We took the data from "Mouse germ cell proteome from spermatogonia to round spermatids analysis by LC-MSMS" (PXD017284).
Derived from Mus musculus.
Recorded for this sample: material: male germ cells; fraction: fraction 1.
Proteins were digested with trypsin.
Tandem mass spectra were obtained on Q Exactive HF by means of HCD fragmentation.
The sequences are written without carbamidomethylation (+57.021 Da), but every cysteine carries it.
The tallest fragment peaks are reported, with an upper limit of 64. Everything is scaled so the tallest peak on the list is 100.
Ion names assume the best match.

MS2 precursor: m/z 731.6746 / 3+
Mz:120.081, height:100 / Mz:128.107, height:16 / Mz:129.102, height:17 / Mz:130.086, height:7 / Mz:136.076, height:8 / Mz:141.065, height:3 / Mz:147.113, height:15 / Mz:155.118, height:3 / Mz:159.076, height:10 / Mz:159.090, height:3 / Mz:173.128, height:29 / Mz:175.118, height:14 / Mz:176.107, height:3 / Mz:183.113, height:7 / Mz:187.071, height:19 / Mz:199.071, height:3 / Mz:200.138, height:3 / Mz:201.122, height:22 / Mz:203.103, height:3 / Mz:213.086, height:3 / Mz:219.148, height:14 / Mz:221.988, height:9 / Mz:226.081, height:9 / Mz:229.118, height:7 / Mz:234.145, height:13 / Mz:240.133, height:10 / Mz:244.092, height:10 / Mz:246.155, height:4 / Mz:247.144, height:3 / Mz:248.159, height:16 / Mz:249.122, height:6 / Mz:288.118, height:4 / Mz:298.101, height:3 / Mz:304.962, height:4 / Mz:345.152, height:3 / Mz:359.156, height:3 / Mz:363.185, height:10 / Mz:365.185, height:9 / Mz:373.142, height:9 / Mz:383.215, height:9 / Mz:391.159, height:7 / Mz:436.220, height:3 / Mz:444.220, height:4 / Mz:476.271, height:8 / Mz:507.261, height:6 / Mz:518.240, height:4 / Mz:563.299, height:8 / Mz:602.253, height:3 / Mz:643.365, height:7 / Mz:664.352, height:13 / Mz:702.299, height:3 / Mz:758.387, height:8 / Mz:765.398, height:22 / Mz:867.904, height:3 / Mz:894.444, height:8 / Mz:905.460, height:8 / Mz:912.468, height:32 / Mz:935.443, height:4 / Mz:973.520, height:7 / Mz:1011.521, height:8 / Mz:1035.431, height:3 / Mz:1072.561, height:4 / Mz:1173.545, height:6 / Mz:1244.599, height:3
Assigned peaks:
147.113  y1 +K
248.159  y2 +T
363.185  y3 +D
476.271  y4 +L
563.299  y5 +S
664.352  y6 +T
765.398  y7 +T
912.468  y8 +F
1011.521  y9 +V
244.092  b2 +EN
391.159  b3 +F
1035.431  b9
129.102  y1-H2O
130.086  y1-NH3
894.444  y8-H2O
226.081  b2-H2O
602.253  b5-NH3
702.299  b6-H2O
159.076  internal-EG-CO
173.128  internal-SL-CO
183.113  internal-SL-H2O
187.071  internal-EG
201.122  internal-SL
203.103  internal-TT
219.148  internal-FV-CO
229.118  internal-VE
247.144  internal-FV
249.122  internal-FT
288.118  internal-TEG
120.081  F immonium
Top hit: ENFVETEGEFVFTTSLDTK
Est. probability: 99%
Close rivals: none found
PTMs: none; Molecular formula: C98H145N21O36; Calculated monoisotopic mass: 2192.0161 Da; Intensity explained: 68%; Bond coverage: 12 of 18; Protein match: DNA ligase 1 (Lig1, P37913); Residues: 682-700; Taxon: Mus musculus; Neutral mass: 2192.002 Da